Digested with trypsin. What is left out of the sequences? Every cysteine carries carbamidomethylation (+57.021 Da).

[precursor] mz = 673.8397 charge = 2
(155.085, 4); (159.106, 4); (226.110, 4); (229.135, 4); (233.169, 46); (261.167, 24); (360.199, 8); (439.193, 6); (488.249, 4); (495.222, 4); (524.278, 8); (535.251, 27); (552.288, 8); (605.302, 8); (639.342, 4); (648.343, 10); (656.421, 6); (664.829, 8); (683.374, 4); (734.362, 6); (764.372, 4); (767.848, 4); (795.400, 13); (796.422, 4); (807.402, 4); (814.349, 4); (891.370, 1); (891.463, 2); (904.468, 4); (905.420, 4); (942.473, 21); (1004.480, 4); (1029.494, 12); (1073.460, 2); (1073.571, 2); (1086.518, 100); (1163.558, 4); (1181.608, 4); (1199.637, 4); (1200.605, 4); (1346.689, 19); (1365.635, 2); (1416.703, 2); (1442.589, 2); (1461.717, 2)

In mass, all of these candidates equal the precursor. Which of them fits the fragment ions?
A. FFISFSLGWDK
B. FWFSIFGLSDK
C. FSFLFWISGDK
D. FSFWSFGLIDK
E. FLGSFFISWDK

FLGSFFISWDK, option E.

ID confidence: near certain
Fragment ions: 233.17 a2, 261.17 b2, 439.19 int GSFF, 535.25 y4, 552.29 b5, 648.34 y5, 664.83 precursor-H2O++, 795.40 y6, 942.47 y7, 1029.49 y8, 1086.52 y9, 1181.61 y10-H2O, 1199.64 y10, 1200.61 b10, 1346.69 precursor